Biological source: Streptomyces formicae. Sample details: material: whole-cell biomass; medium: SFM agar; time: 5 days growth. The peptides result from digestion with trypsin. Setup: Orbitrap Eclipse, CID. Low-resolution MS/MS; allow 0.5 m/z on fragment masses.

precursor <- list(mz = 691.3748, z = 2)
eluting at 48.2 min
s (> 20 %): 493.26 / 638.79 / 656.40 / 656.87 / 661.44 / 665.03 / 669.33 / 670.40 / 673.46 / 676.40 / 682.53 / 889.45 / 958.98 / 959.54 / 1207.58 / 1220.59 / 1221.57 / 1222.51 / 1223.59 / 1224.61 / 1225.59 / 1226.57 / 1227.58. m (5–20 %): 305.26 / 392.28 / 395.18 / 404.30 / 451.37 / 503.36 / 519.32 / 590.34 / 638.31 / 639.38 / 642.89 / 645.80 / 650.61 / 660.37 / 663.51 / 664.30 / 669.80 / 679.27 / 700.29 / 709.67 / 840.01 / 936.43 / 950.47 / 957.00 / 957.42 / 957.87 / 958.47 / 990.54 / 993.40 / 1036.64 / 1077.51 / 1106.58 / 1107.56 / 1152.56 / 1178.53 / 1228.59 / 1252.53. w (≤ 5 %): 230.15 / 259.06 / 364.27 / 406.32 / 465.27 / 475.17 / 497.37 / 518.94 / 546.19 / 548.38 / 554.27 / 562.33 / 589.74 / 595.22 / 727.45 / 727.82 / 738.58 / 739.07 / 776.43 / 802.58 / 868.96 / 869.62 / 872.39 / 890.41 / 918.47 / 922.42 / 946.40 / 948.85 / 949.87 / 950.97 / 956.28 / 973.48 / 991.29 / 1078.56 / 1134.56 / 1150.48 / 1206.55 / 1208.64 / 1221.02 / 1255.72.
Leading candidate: [TMTpro]-STPVSC[Carbamidomethyl]GLTR (99%)
PTMs: a TMTpro tag on the N-terminus and carbamidomethylation on C6
Elemental formula: C51[13C]7H101N15[15N]2O19S
Intensity explained: 21%
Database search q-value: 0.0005
Assigned peaks: 259.06 is y2-NH3 | 364.27 is a1 | 392.28 is b1 | 465.27 is a2 | 475.17 is b2-H2O | 493.26 is b2 | 562.33 is a3 | 590.34 is b3 | 661.44 is a4 | 682.53 is prec-H2O++ | 776.43 is b5 | 872.39 is y8-NH3 | 889.45 is y8 | 890.41 is y8 isotope | 918.47 is b6-H2O | 936.43 is b6 | 973.48 is y9-NH3 | 990.54 is y9 | 993.40 is b7 | 1106.58 is b8 | 1107.56 is b8 isotope | 1207.58 is b9 | 1208.64 is b9 isotope